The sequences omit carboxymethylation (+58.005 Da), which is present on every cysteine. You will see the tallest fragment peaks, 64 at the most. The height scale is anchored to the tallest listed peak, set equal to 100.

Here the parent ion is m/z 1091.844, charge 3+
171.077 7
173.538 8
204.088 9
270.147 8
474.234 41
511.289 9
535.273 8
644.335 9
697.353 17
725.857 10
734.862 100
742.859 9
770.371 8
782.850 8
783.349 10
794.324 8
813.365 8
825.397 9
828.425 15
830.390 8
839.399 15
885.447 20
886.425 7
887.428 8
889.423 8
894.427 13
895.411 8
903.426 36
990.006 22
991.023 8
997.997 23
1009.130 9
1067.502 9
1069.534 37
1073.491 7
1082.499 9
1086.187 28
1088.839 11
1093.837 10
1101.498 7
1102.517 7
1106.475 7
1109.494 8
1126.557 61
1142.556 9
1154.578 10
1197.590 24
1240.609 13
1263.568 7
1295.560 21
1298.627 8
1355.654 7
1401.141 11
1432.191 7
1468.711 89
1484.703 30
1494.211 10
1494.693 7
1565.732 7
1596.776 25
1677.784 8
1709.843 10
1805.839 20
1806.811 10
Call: GP[Oxidation]SGP[Oxidation]P[Oxidation]GPDGNKGEP[Oxidation]GVLGAP[Oxidation]GTAGPSGPSGLP[Oxidation]GER (0.15); else GP[Oxidation]SGPP[Oxidation]GP[Oxidation]DGNKGEP[Oxidation]GVLGAP[Oxidation]GTAGPSGPSGLP[Oxidation]GER (0.15); else something unlisted (0.70)
Measured neutral mass: 3272.510 Da
Matched peaks under the best match: {"y16^2+": 734.862, "y16": 1468.711, "y12": 1126.557, "y4": 474.234, "y11": 1069.534, "b20^2+": 903.426, "precursor-NH3^3+": 1086.187, "y18": 1596.776, "y13": 1197.590, "y22^2+": 990.006, "b14": 1295.560, "y9": 885.447, "b20": 1805.839, "b18^2+": 839.399, "y8": 828.425, "b20-H2O^2+": 894.427, "y19": 1709.843, "y16-H2O^2+": 725.857, "b17^2+ M+1": 783.349, "internal P[Oxidation]GVLGA": 511.289, "y6": 644.335, "y14": 1298.627, "b18": 1677.784, "b18-H2O^2+": 830.390, "b12": 1109.494, "y17^2+": 770.371, "internal P[Oxidation]GV": 270.147, "y11^2+": 535.273, "b17^2+": 782.850, "y15": 1355.654, "b29-NH3^2+": 1263.568, "b2": 171.077}

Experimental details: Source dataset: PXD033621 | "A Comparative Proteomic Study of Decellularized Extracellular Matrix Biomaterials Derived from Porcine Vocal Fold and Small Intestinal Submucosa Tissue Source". Derived from Sus scrofa. Proteins were subjected to digestion with trypsin. For these measurements the instrument was Orbitrap Fusion.